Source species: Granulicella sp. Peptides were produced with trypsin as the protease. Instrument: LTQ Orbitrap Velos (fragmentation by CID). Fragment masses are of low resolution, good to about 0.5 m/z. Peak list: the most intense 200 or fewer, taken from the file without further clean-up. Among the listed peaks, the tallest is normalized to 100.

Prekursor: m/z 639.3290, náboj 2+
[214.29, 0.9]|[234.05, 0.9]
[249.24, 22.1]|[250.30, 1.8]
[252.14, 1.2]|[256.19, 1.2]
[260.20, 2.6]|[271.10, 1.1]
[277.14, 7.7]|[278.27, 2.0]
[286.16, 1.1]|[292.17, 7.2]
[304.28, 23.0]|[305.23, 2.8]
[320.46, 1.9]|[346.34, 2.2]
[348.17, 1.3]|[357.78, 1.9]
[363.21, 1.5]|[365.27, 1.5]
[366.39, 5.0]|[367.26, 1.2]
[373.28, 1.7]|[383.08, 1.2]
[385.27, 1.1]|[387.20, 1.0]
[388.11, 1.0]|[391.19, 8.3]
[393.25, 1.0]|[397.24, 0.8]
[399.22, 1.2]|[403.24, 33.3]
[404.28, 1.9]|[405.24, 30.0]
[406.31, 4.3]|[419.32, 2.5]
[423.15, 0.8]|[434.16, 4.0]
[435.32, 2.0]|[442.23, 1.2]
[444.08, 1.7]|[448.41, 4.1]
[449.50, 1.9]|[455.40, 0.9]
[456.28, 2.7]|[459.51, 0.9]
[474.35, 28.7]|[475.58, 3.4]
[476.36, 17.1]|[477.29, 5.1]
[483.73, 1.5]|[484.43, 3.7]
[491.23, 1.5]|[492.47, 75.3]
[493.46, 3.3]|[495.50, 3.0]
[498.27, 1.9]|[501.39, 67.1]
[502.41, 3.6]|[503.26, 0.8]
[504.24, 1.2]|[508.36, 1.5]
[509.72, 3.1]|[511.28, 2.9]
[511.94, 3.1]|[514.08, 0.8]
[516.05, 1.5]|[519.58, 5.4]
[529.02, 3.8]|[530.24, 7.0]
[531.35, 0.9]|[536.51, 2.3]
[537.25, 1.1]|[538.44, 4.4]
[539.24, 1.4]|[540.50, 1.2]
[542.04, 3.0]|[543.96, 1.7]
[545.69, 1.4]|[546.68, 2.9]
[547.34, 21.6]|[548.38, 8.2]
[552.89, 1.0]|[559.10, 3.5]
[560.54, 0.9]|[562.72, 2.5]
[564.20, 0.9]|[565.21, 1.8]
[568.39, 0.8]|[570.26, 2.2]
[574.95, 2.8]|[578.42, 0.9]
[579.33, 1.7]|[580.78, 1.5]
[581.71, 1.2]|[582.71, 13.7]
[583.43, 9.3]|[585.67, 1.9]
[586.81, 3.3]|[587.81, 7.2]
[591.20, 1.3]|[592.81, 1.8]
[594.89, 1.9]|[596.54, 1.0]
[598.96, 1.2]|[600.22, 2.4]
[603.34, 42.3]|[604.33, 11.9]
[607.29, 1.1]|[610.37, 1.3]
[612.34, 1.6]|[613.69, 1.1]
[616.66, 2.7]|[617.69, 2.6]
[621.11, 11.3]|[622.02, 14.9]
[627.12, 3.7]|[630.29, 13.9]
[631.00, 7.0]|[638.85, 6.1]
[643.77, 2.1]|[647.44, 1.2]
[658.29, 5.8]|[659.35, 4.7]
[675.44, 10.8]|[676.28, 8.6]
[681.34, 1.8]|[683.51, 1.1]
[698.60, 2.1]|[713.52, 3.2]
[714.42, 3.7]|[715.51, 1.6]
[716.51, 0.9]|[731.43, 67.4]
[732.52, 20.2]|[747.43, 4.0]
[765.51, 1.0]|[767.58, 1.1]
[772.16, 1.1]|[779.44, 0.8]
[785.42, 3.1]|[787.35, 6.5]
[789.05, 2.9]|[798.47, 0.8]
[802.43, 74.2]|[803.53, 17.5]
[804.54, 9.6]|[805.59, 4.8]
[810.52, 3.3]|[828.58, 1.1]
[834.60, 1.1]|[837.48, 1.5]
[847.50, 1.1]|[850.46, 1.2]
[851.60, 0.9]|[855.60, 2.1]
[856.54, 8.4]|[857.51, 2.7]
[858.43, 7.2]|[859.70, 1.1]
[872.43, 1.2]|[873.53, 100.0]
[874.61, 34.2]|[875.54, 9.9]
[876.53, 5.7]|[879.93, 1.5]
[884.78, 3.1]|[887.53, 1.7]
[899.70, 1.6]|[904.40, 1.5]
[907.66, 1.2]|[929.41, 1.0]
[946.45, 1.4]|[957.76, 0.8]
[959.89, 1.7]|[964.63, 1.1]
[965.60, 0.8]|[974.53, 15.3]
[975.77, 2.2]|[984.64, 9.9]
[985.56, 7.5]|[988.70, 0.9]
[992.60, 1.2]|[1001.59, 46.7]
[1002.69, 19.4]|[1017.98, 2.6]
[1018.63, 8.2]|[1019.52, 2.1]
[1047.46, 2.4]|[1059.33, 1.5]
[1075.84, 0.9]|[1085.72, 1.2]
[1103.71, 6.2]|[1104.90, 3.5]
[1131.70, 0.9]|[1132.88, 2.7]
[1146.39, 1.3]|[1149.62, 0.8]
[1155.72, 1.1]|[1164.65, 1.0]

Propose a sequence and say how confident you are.
LYQAAQEAVER
Confidence: secure
Competing matches: nothing close

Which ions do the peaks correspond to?
mz,ion
249.24,a(2)
277.14,b(2)
304.28,y(2)
403.24,y(3)
404.28,y(3) isotope
405.24,b(3)
406.31,b(3) isotope
448.41,a(4)
456.28,y(4)-H2O
474.35,y(4)
476.36,b(4)
477.29,b(4) isotope
492.47,y(9)-H2O 2+
501.39,y(9) 2+
530.24,b(5)-NH3
531.35,b(5)-NH3 isotope
547.34,b(5)
548.38,b(5) isotope
603.34,y(5)
604.33,y(5) isotope
630.29,precursor-H2O 2+
658.29,b(6)-NH3
675.44,b(6)
714.42,y(6)-NH3
715.51,y(6)-NH3 isotope
731.43,y(6)
732.52,y(6) isotope
785.42,y(7)-NH3
787.35,b(7)-NH3
802.43,y(7)
803.53,y(7) isotope
856.54,y(8)-NH3
858.43,b(8)-NH3
873.53,y(8)
874.61,y(8) isotope
974.53,b(9)
1001.59,y(9)
1002.69,y(9) isotope
1103.71,b(10)
1104.90,b(10) isotope

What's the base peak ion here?
Identity of m/z 873.53: y(8) - the last 8 residues (AAQEAVER), charge 1+.

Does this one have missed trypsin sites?
No site was missed.

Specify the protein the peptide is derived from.
Large ribosomal subunit protein bL20 (rplT, A0A7W8E5D6, Granulicella aggregans), residues 31 to 41; number of other genes with the same peptide: 1.

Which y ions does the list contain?
y2, y3, y4, y5, y6, y7, y8 and y9.